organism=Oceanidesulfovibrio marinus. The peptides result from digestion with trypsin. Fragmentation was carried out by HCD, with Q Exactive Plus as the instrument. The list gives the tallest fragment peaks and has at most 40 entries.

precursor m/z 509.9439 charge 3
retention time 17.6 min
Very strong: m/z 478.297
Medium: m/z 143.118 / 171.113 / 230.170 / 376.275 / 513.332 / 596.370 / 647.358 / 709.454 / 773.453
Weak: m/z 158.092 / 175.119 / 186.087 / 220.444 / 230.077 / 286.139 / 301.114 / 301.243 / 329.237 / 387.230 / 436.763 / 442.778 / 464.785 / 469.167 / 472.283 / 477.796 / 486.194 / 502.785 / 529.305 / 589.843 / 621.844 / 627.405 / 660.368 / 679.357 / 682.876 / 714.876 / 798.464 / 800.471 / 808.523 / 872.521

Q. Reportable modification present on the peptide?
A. Yes, this peptide has oxidation on M11 and a TMT 6/10/11-plex tag on K13.

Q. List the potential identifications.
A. VADGGANAVLM(+15.99)HK(+229.16)
Confidence in the match: very high, 99%
Competing matches: n/a

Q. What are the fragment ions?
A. 143.118 is a2; 171.113 is b2; 186.087 is internal GGA; 230.077 is internal DGG; 230.170 is intact tag; 286.139 is b3; 301.114 is internal ADGG; 376.275 is y1; 387.230 is y4++; 436.763 is y5++; 472.283 is y6++; 513.332 is y2; 529.305 is y7++; 589.843 is y10-CH4SO++; 596.370 is y3-CH4SO; 621.844 is y10++; 647.358 is y11-CH4SO++; 660.368 is y3; 679.357 is y11++; 682.876 is y12-CH4SO++; 709.454 is y4-CH4SO; 714.876 is y12++; 773.453 is y4; 808.523 is y5-CH4SO; 872.521 is y5

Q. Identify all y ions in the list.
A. y1, y2, y3, y4, y5, y6, y7, y10, y11 and y12.

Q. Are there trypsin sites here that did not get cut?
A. No missed sites.